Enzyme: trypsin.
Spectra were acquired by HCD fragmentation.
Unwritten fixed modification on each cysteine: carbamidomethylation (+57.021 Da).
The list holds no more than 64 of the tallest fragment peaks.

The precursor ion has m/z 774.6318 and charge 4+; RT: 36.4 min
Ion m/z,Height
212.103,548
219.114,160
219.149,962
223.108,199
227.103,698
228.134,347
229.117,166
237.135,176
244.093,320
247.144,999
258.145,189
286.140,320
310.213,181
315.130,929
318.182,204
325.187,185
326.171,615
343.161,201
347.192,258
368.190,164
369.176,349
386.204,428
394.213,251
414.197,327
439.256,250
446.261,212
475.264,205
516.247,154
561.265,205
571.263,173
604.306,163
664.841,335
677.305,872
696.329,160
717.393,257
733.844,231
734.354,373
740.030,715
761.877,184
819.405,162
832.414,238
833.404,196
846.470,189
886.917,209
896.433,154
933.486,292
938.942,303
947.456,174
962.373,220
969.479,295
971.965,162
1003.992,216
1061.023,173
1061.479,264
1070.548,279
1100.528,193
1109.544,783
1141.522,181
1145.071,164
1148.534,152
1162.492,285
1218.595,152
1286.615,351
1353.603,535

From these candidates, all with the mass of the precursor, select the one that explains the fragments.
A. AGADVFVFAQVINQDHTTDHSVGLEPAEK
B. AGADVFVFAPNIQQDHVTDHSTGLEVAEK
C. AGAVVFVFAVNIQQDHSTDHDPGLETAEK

B, AGADVFVFAPNIQQDHVTDHSTGLEVAEK. Matched fragment ions of the b and y series: 8 for A, 18 for B and 1 for C.

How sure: confident, 99%
Assignments:
315.130  b4
1109.544  y20²⁺
740.030  y20³⁺
386.204  a5
1286.615  y12
414.197  b5
244.093  internal GAD
286.140  internal ADV
938.942  y17-NH3²⁺
933.486  y9
1070.548  y10
347.192  y3
394.213  internal FVF
1003.992  y18²⁺
446.261  y4
561.265  b6
318.182  internal VFA
343.161  internal GADV
1100.528  y20-H2O²⁺
846.470  y8
258.145  y2-H2O
325.187  internal PNI
761.877  y14²⁺
947.456  y17²⁺
1061.023  y19²⁺
1145.071  y21²⁺
819.405  y15²⁺
696.329  internal PNIQQD
896.433  b17-H2O²⁺
1218.595  y22²⁺